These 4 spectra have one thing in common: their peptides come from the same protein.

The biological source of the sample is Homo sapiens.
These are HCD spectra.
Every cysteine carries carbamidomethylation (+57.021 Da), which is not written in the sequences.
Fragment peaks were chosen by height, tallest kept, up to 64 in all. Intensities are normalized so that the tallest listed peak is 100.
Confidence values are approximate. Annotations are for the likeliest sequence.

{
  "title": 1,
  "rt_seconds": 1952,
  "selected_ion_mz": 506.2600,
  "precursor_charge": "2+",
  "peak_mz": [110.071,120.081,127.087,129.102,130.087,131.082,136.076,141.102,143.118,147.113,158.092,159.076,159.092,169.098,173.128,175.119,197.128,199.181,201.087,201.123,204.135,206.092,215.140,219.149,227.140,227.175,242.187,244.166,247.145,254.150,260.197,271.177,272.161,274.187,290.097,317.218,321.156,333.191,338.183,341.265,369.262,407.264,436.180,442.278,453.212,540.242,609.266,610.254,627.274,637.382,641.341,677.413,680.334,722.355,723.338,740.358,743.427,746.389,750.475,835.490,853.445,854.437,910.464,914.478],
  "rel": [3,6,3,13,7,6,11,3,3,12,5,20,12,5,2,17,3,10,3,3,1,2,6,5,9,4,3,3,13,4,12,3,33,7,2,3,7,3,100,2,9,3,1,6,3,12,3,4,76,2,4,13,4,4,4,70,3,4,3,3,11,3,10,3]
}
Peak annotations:
175.119 y(1)+ +R
338.183 y(2)+ +Y
453.212 y(3)+ +D
540.242 y(4)+ +S
627.274 y(5)+ +S
740.358 y(6)+ +L
853.445 y(7)+ +L
910.464 y(8)+ +G
159.076 b(2)+ +TG
272.161 b(3)+ +L
158.092 y(1)-NH3+
321.156 y(2)-NH3+
436.180 y(3)-NH3+
609.266 y(5)-H2O+
723.338 y(6)-NH3+
254.150 b(3)-H2O+
131.082 a(2)+
244.166 a(3)+
173.128 LS-CO internal
199.181 LL-CO internal
201.123 LS internal
227.175 LL internal
290.097 SSD internal
136.076 immonium Y
Plausible peptides:
1. TGLLSSDYR | 0.99

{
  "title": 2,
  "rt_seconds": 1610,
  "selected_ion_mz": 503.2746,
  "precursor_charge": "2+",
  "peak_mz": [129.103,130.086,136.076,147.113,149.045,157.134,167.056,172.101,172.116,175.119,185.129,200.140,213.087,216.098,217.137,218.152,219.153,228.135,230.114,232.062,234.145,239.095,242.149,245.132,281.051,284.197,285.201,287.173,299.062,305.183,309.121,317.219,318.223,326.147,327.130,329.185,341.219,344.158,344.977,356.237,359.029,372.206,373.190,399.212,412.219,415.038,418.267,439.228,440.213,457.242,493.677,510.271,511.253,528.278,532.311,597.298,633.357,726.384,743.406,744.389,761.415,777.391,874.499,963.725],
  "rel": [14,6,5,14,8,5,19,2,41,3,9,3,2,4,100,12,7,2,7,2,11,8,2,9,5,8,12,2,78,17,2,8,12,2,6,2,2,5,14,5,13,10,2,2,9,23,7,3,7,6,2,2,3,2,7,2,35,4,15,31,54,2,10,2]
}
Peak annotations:
147.113 y(1)+ +K
234.145 y(2)+ +S
305.183 y(3)+ +A
418.267 y(4)+ +I
532.311 y(5)+ +N
633.357 y(6)+ +T
761.415 y(7)+ +Q
874.499 y(8)+ +I
245.132 b(2)+ +MI
373.190 b(3)+ +Q
129.103 y(1)-H2O+
130.086 y(1)-NH3+
287.173 y(3)-H2O+
743.406 y(7)-H2O+
744.389 y(7)-NH3+
372.206 y(7)-H2O++
217.137 a(2)+
157.134 IA-CO internal
185.129 IA internal
200.140 NI-CO internal
216.098 TN internal
228.135 NI internal
230.114 QT internal
242.149 IQ internal
326.147 QTN-H2O internal
329.185 TNI internal
344.158 QTN internal
457.242 IQTN internal
Plausible peptides:
1. MIQTNIASK | 0.99

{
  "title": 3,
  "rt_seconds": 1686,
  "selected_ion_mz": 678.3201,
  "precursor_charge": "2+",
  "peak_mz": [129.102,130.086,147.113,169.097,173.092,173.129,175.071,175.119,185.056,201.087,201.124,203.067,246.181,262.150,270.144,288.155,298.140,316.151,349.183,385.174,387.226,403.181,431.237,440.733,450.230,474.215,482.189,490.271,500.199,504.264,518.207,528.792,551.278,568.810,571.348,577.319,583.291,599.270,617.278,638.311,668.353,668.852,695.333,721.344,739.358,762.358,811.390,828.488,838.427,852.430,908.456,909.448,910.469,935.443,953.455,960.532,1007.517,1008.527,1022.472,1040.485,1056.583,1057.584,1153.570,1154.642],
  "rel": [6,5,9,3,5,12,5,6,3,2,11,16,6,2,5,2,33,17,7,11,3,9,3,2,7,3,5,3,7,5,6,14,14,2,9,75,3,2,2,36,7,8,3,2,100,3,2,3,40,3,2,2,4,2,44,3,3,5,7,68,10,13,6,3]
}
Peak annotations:
175.119 y(1)+ +R
262.150 y(2)+ +S
349.183 y(3)+ +S
450.230 y(4)+ +T
551.278 y(5)+ +T
638.311 y(6)+ +S
739.358 y(7)+ +T
838.427 y(8)+ +V
953.455 y(9)+ +D
1040.485 y(10)+ +S
1153.570 y(11)+ +L
203.067 b(2)+ +DS
316.151 b(3)+ +L
403.181 b(4)+ +S
518.207 b(5)+ +D
617.278 b(6)+ +V
721.344 y(7)-H2O+
935.443 y(9)-H2O+
1022.472 y(10)-H2O+
185.056 b(2)-H2O+
298.140 b(3)-H2O+
385.174 b(4)-H2O+
500.199 b(5)-H2O+
599.270 b(6)-H2O+
175.071 a(2)+
288.155 a(3)+
173.129 SL-CO internal
201.124 SL internal
Plausible peptides:
1. DSLSDVTSTTSSR | 0.99

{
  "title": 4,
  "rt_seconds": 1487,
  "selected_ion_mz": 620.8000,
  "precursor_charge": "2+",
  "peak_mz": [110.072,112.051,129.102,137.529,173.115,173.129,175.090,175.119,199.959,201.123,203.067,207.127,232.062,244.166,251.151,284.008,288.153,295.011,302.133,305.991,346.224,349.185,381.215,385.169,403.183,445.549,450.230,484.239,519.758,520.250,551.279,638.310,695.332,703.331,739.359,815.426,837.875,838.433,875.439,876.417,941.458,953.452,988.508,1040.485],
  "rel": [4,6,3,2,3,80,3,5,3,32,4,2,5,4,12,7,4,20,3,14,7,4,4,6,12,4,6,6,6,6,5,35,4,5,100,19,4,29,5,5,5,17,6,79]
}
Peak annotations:
175.119 y(1)+ +R
349.185 y(3)+ +SS
450.230 y(4)+ +T
551.279 y(5)+ +T
638.310 y(6)+ +S
739.359 y(7)+ +T
838.433 y(8)+ +V
953.452 y(9)+ +D
1040.485 y(10)+ +S
201.123 b(2)+ +SL
288.153 b(3)+ +S
403.183 b(4)+ +D
385.169 b(4)-H2O+
484.239 b(5)-H2O+
173.129 a(2)+
203.067 SD internal
302.133 SDV internal
Plausible peptides:
1. SLSDVTSTTSSR | 0.90

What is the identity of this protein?
Zinc finger CCCH-type antiviral protein 1 (ZC3HAV1, Q7Z2W4).

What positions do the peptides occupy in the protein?
TGLLSSDYR (403-411), DSLSDVTSTTSSR (491-503), SLSDVTSTTSSR (492-503), MIQTNIASK (666-674).

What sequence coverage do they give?
31 of 902 residues; coverage 3%.